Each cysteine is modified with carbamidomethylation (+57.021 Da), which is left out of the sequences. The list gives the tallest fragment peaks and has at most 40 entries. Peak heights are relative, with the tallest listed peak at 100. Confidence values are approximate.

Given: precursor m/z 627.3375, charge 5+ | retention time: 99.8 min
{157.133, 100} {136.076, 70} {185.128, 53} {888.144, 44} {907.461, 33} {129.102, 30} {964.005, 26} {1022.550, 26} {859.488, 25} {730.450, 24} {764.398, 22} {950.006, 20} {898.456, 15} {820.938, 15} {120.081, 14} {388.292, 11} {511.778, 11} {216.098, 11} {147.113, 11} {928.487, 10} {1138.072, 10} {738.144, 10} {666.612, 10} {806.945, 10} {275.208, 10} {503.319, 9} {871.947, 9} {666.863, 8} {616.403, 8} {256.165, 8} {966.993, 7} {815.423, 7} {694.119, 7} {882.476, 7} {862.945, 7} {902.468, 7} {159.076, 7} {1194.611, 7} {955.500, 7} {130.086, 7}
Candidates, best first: {"ALASQPDSYERLARAIAPSIYENLDIKK": "90%"}
Mods: none
Chemical formula: C139H226N38O44
Theoretical neutral mass: 3131.6615 Da
Error: -3.3 ppm
Matched intensity: 64%
Bond coverage: 12 of 27
Protein: DNA replication licensing factor MCM4 (LOC113503128, A0A7E5WIZ7)
Location: 446-473
Taxon: Trichoplusia ni
Measured neutral mass: 3131.651 Da
Order not fixed by the main ion series: A1-L2, S4-Q5, P6-A15, I16-I20
Fragment assignments:
- y(1)-H2O, 129.102
- y(1)-NH3, 130.086
- immonium Y, 136.076
- y(1), 147.113
- a(2), 157.133
- int(AS), 159.076
- b(2), 185.128
- int(SQ), 216.098
- b(3), 256.165
- y(2), 275.208
- y(3), 388.292
- y(4), 503.319
- y(8)^2, 511.778
- y(5), 616.403
- y(6), 730.450
- b(15)^2, 815.423
- y(7), 859.488
- y(23)^3, 888.144
- y(8), 1022.550

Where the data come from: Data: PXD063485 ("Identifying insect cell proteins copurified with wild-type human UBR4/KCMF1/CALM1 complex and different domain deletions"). The sample material stems from Trichoplusia ni. Protease for the digest: trypsin. The instrument was Orbitrap Exploris 480, and the fragmentation method was HCD.